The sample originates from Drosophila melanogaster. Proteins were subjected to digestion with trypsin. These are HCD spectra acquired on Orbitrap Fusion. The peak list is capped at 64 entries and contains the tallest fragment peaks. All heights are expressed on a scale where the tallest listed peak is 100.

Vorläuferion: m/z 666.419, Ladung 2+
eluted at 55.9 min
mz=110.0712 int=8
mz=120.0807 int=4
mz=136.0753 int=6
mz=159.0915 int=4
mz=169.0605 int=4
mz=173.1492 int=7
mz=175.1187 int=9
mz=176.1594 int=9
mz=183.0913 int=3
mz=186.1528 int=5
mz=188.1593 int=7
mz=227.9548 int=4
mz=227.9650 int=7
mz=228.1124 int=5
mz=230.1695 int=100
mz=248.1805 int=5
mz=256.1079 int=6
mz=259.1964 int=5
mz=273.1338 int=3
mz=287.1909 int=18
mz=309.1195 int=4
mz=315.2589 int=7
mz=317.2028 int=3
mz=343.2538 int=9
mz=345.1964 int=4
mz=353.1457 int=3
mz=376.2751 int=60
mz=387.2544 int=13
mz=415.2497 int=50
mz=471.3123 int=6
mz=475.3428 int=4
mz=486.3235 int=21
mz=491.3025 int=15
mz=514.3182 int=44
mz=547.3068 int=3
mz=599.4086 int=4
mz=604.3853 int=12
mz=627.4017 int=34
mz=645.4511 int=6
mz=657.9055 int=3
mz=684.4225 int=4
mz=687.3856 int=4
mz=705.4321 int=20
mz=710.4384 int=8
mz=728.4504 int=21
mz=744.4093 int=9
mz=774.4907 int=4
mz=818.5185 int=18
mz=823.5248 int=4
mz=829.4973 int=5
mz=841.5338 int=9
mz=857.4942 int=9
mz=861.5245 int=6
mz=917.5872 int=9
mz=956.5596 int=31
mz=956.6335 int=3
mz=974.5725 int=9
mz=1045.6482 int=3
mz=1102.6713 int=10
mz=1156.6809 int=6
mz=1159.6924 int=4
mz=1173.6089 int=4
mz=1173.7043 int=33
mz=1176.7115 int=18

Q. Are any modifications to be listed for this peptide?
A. Yes (a TMT 6/10/11-plex tag on the N-terminus and a TMT 6/10/11-plex tag on K8).

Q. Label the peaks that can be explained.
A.
y1+: 376.2751
y2+: 491.3025
y3+: 604.3853
y4+: 705.4321
y5+: 818.5185
y6+: 917.5872
y7+: 1045.6482
b1+: 287.1909
b2+: 415.2497
b3+: 514.3182
b4+: 627.4017
b5+: 728.4504
b6+: 841.5338
b7+: 956.5596
b5-H2O+: 710.4384
b6-H2O+: 823.5248
a1+: 259.1964
a2+: 387.2544
a3+: 486.3235
a4+: 599.4086
parent-NH3++: 657.9055
whole tag: 230.1695

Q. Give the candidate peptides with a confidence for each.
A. (+229.16)-GQVITIDK(+229.16), 0.99